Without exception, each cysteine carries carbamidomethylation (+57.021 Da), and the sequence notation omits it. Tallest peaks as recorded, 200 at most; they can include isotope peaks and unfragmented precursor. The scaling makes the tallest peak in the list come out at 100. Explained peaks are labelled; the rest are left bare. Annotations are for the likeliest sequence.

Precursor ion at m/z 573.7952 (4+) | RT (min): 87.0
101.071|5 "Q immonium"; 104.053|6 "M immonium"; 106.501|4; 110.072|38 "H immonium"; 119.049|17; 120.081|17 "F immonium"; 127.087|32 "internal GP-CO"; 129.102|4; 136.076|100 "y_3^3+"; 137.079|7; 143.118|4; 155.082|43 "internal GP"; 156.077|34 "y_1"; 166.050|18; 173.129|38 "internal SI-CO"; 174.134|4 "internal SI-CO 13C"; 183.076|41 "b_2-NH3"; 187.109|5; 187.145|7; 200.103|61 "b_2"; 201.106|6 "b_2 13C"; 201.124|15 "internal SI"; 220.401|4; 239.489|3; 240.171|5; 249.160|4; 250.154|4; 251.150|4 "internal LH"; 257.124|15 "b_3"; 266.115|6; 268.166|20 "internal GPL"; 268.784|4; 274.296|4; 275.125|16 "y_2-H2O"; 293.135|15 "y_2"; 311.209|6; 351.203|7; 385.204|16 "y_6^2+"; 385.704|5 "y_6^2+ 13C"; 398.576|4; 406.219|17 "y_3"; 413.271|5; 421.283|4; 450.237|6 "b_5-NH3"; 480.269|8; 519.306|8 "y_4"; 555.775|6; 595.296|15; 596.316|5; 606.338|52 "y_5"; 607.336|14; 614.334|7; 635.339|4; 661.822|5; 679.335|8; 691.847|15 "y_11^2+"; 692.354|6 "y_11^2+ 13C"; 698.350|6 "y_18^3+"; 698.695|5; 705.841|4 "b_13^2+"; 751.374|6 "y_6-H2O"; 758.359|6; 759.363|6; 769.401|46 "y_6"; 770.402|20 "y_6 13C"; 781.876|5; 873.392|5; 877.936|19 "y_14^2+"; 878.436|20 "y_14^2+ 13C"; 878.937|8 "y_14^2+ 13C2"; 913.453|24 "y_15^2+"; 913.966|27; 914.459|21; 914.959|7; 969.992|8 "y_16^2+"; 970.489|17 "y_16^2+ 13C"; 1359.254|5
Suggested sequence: AQGPLAMLQHFDTIYSILHH 99%
Molecular formula: C105H158N28O28S
Theoretical neutral mass: 2291.1521 Da
Precursor mass error: -0.2 ppm
Matched intensity: 74%
Bonds covered: 13 of 19
Neutral mass: 2291.152 Da

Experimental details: Source organism: Homo sapiens. Sample conditions: strain: Jurkat; extract: K-GG peptide immunoprecipitation; method: SILAC triple labelling (light/medium/heavy), basic reversed-phase fractionation; fraction: basic reversed-phase fraction 4. Tandem mass spectra were obtained by HCD.